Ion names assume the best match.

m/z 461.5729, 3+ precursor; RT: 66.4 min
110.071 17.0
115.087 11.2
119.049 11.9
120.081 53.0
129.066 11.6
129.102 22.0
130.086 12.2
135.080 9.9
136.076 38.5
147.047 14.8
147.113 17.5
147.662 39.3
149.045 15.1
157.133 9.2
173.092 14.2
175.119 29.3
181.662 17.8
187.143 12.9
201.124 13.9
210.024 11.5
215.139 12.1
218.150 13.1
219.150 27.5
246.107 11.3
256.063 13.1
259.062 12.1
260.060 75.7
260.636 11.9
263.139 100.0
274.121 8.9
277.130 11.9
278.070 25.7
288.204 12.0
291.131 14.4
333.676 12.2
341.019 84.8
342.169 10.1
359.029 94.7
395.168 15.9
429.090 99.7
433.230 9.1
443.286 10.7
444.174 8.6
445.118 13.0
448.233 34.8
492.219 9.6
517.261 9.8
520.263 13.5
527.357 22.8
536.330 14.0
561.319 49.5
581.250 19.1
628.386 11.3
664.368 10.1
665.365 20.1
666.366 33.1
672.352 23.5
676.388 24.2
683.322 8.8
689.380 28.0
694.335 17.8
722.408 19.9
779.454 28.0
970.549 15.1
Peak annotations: 561.319 (y4), 448.233 (y3), 175.119 (y1), 689.380 (y5), 672.352 (y5-NH3), 581.250 (b6), 694.335 (b7), 110.071 (immonium H), 970.549 (y8), 291.131 (b6++), 288.204 (y2), 129.066 (b2)
Likeliest peptide: AGM(ox)HPAIQLC(cam)IR
Probability: 99%
Formula: C58H99N19O16S2
Mass error: +0.7 ppm
Explained intensity: 18%
Cleavages seen: 8 of 11
Species: Mycobacterium tuberculosis
Order taken from the database: A1-G2, M3-H4, P5-A6

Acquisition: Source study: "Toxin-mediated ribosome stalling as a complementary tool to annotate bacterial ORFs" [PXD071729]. The sample comes from Mycobacterium tuberculosis H37Rv. The protease here was trypsin. The peptides were measured on Orbitrap Eclipse.